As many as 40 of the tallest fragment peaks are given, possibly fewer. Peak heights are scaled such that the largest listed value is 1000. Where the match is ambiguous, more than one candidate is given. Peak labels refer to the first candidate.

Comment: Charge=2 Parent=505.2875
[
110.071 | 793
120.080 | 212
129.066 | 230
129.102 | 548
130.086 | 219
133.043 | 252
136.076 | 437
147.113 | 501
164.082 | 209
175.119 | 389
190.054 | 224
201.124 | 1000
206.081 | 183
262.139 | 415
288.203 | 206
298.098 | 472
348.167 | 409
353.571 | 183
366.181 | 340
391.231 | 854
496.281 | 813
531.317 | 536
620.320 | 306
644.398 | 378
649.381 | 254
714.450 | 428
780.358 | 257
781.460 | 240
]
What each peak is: y1+ 147.113; y2+ 262.139; y5+ 531.317; y6+ 644.398; y7+ 781.460; y7++ 391.231; b3+ 366.181; y1-H2O+ 129.102; y1-NH3+ 130.086; b3-H2O+ 348.167; a2+ 201.124; parent-H2O++ 496.281; immonium H 110.071
Peptide: EVHIGLVDK
ID confidence: high
Calculated mass: 1008.5604 Da | Error: +0.1 ppm | Protein: DBF4-type zinc finger-containing protein 2 (ZDBF2, Q9HCK1) | Position in protein: 521-529 | Neutral mass: 1008.560 Da | Stretches of unproven order: E1-V2, G5-V7

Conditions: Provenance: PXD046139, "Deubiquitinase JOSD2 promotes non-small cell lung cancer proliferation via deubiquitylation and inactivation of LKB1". The biological source of the sample is Homo sapiens. Sample conditions: material: cell lysate affinity pull-down. Proteolysis was carried out with trypsin. Fragment spectra were generated by HCD and measured on Q Exactive Plus.